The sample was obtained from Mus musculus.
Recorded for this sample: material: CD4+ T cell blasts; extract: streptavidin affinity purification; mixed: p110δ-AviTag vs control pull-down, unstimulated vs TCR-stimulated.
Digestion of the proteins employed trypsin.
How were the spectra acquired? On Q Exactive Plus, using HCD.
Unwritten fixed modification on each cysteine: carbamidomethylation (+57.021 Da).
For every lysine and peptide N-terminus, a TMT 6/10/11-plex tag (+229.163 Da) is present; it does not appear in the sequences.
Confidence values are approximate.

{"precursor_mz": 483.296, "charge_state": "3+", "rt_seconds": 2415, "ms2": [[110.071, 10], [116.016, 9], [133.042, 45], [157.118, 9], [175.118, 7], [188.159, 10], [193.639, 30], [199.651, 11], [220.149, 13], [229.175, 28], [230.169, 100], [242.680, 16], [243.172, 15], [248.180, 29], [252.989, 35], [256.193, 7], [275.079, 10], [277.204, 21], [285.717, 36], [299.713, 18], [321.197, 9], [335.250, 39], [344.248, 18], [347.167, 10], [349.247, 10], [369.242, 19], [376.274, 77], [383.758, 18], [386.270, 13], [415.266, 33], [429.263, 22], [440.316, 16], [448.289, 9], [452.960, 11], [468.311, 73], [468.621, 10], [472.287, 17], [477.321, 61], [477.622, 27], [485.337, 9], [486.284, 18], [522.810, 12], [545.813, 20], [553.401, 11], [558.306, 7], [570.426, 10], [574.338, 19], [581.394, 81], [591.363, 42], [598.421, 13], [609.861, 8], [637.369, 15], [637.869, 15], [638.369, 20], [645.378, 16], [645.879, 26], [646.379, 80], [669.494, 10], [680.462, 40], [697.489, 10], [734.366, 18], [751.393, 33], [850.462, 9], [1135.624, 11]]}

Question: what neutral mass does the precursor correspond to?
M = (m/z − 1.00728) × 3 = 1446.866 Da.

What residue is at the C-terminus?
Lysine, K.

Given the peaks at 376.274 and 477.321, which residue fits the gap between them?
A difference of 101.047 is observed; it matches threonine (T), residue mass 101.048.

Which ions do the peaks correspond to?
133.042 is imm(C(cam)) | 193.639 is b1++ | 230.169 is intact tag | 243.172 is b2++ | 275.079 is internal CN | 299.713 is b3++ | 349.247 is b4++ | 376.274 is y1 | 386.270 is b1 | 429.263 is b5++ | 468.311 is b2-NH3 | 477.321 is y2 | 477.622 is precursor-NH3+++ | 485.337 is b2 | 486.284 is b6++ | 522.810 is y7-H2O++ | 570.426 is a3 | 574.338 is y3-NH3 | 581.394 is b3-NH3 | 591.363 is y3 | 598.421 is b3 | 669.494 is a4 | 680.462 is b4-NH3 | 697.489 is b4 | 734.366 is y4-NH3 | 751.393 is y4 | 850.462 is y5

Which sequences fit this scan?
RVIVCNTK
Estimated probability: 0.99

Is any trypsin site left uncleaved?
Missed cleavage count: 1; located after R1.

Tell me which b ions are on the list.
b1, b2, b3, b4, b5 and b6.